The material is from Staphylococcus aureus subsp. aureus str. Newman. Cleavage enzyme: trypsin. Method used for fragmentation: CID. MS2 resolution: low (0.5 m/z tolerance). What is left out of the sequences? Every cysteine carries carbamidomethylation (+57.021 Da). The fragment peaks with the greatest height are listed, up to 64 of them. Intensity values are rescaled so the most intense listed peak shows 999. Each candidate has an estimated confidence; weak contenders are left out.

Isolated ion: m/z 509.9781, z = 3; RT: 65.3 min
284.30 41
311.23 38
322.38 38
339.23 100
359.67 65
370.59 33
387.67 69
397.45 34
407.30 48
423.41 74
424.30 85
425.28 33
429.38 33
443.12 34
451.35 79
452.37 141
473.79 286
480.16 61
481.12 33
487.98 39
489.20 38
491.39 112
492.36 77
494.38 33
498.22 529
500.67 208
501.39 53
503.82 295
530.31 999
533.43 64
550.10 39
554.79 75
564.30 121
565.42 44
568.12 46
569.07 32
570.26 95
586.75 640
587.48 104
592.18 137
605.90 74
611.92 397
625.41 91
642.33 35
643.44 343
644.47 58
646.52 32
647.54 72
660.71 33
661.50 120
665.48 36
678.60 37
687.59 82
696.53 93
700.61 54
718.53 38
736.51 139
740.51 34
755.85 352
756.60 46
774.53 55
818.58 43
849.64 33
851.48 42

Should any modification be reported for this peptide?
Yes, the peptide has a heavy SILAC label on K12 and a heavy SILAC label on K13.

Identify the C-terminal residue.
Lysine, symbol K.

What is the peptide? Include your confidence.
- QNLIITAIQQNK[Label:13C(6)15N(2)]K[Label:13C(6)15N(2)] | almost certain

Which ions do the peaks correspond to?
339.23 -> b3-NH3+, 452.37 -> b4-NH3+, 473.79 -> y8++, 498.22 -> b9++, 530.31 -> y9++, 533.43 -> y4+, 564.30 -> b5-H2O+, 586.75 -> y10++, 643.44 -> y11++, 661.50 -> y5+, 687.59 -> b12++, 736.51 -> b7-H2O+, 774.53 -> y6+

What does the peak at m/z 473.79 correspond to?
The ion y8++ gives the peak at m/z 473.79; it corresponds to the last 8 residues (TAIQQNKK), charge 2+.

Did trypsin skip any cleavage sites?
Zero missed sites.